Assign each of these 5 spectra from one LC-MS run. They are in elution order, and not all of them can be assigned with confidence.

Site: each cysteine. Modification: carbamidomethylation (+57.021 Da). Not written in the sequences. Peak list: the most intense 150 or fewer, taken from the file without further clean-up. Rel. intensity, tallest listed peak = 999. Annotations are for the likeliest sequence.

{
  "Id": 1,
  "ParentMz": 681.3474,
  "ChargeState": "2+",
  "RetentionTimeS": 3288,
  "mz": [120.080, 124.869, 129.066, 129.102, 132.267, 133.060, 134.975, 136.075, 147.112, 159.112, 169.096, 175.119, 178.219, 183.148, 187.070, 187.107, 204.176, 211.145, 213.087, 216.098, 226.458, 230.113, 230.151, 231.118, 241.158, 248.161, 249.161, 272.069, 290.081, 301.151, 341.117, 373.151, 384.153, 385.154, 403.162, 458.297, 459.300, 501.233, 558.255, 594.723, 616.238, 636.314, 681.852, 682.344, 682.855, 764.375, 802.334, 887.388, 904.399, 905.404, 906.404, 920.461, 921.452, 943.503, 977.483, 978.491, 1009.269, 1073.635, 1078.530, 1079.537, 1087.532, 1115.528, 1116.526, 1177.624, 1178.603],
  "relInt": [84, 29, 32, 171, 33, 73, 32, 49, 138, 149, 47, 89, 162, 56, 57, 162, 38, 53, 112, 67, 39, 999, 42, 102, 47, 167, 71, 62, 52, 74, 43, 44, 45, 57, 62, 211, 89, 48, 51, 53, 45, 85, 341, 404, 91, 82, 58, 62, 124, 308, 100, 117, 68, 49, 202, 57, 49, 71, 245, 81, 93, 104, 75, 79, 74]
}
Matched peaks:
147.112: y1 +K
248.161: y2 +T
458.297: y4 +PL
290.081: b2 +EC
403.162: b3 +L
904.399: b7
501.233: b8^2 +P
129.102: y1-H2O
230.151: y2-H2O
272.069: b2-H2O
385.154: b3-H2O
459.300: y4+i
Candidate: ECLVMRDPLTK [90%]
Molecular formula: C57H100N16O18S2; Share of listed intensity explained: 17%; Organism: Homo sapiens

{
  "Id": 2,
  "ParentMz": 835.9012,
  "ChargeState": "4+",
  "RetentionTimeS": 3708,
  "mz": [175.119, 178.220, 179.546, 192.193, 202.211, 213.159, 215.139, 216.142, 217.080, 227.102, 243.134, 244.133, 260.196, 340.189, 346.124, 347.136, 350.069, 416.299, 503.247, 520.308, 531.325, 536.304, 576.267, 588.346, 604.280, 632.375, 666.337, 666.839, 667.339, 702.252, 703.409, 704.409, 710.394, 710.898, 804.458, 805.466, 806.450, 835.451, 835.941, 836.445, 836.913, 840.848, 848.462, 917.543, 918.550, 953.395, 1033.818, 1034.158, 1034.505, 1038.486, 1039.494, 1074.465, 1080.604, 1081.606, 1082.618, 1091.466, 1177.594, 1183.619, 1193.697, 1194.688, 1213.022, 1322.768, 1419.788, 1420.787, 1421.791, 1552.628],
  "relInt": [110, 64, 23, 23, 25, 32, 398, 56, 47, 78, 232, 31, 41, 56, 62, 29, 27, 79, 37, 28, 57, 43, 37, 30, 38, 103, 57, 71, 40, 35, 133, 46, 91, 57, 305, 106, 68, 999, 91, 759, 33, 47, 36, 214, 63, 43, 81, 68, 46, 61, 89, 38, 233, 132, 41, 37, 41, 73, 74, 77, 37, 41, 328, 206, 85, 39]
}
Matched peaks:
175.119: y1 +R
416.299: y3 +LK
531.325: y4 +D
632.375: y5 +T
703.409: y6 +A
804.458: y7 +T
917.543: y8 +L
1080.604: y9 +Y
1193.697: y10 +I
1419.788: y12 +PE
710.394: y12^2
1177.594: y20^2
243.134: b2 +IE
1074.465: b18^2
588.346: y10-H2O^2
215.139: a2
217.080: internal ES
227.102: internal PE
340.189: internal PEI
346.124: internal ESE
503.247: internal PEIY
216.142: a2+i
704.409: y6+i
710.898: y12^2+i
805.466: y7+i
918.550: y8+i
1081.606: y9+i
1082.618: y9+2i
1420.787: y12+i
1421.791: y12+2i
Candidate: IESEEVYHGTM(+15.99)EEDKQPEIYLTATDLKR [90%]
Molecular formula: C144H226N36O53S; Share of listed intensity explained: 51%; Organism: Homo sapiens

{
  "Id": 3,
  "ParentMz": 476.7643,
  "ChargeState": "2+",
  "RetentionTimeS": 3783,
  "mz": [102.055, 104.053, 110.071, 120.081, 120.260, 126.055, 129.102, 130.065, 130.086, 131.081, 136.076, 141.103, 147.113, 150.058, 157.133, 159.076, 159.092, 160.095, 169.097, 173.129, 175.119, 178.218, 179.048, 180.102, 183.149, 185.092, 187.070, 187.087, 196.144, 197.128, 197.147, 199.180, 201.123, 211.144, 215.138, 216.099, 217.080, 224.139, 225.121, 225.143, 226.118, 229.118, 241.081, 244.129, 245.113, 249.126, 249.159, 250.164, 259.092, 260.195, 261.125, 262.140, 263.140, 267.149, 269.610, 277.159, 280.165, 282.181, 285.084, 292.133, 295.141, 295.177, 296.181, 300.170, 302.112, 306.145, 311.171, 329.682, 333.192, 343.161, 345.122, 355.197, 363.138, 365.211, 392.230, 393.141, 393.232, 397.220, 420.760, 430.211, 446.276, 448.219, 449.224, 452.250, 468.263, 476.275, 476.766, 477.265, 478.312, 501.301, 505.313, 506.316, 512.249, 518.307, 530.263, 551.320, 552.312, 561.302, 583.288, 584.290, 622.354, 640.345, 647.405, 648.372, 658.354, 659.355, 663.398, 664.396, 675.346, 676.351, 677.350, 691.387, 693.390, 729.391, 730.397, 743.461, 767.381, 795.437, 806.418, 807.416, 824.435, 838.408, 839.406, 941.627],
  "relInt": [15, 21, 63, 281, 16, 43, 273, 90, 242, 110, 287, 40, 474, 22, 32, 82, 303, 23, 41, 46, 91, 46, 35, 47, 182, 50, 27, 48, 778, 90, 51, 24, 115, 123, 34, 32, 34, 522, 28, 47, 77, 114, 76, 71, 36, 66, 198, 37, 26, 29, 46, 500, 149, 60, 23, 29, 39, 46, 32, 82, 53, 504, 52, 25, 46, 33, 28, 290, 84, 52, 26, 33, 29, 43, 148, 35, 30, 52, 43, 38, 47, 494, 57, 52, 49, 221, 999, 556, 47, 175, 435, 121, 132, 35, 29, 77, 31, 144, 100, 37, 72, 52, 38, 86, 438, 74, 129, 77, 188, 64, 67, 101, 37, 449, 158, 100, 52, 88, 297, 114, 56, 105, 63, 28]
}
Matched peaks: nothing assigned
Candidate: not identified

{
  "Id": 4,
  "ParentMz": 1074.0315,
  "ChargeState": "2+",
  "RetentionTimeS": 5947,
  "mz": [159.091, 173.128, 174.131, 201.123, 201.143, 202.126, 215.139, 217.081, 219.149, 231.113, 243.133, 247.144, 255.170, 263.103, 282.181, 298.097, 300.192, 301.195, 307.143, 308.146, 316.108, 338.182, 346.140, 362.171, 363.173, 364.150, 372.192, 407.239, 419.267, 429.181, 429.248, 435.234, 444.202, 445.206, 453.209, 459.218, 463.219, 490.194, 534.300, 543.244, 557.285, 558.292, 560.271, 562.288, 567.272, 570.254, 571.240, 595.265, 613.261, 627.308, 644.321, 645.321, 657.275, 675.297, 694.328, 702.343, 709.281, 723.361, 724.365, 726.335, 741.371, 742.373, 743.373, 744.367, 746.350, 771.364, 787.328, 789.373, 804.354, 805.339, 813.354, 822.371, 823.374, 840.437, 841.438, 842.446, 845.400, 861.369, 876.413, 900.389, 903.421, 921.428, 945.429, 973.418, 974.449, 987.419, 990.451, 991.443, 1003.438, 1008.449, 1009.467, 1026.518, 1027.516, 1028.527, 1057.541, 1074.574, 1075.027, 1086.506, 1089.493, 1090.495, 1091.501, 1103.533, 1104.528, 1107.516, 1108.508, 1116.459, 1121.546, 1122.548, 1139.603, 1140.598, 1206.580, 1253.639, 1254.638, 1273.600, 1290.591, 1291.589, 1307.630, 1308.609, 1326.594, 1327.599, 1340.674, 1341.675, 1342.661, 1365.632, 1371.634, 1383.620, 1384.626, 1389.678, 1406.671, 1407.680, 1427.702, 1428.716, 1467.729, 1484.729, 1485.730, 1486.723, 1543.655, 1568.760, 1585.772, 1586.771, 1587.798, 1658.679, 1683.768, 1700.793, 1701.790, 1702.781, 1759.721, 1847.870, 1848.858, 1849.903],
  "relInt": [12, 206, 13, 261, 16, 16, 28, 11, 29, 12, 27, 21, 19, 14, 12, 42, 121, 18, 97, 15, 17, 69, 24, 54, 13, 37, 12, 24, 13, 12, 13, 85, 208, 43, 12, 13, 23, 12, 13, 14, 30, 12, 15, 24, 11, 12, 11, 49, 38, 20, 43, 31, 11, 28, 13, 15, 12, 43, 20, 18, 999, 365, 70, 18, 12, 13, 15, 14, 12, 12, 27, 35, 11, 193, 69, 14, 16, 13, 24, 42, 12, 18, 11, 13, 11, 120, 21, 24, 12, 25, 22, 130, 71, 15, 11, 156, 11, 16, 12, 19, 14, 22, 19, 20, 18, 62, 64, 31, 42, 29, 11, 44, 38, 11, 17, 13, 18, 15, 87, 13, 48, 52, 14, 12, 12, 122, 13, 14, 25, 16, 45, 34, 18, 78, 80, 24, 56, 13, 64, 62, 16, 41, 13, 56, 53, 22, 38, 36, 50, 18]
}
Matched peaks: nothing assigned
Candidate: no peptide assigned
Seems to contain ions of: ELFTDCGPLESSSLCDYR (2+, m/z 1074.96): b2 243.133, y2 338.182, y3 453.209, y6 813.354, y7 900.389, y8 987.419, y9 1116.459, y11 1326.594, y12 1383.620, y13 1543.655, y14 1658.679, y15 1759.721

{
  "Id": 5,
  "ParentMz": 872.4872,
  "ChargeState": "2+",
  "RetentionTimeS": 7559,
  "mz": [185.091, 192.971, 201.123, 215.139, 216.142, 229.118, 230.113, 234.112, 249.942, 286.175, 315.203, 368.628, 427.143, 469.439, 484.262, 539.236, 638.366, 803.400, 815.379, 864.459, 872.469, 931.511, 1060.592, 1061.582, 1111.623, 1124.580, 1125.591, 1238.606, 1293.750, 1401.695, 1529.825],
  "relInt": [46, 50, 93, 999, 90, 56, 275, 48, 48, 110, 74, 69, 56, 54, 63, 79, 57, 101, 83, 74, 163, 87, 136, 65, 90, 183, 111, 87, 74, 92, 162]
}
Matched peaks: nothing assigned
Candidate: unassigned

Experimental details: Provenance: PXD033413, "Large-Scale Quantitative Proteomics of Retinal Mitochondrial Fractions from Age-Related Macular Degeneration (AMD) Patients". In terms of species, the sample is from Homo sapiens. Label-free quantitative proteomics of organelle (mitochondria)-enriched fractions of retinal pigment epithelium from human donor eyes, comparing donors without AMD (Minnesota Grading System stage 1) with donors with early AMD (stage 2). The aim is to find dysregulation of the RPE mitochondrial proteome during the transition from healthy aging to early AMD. The sample: material: retinal pigment epithelium, organelle-enriched fraction; clinical group: early AMD (Minnesota Grading System stage 2). Protease used: trypsin. Data acquired on Orbitrap Fusion Lumos.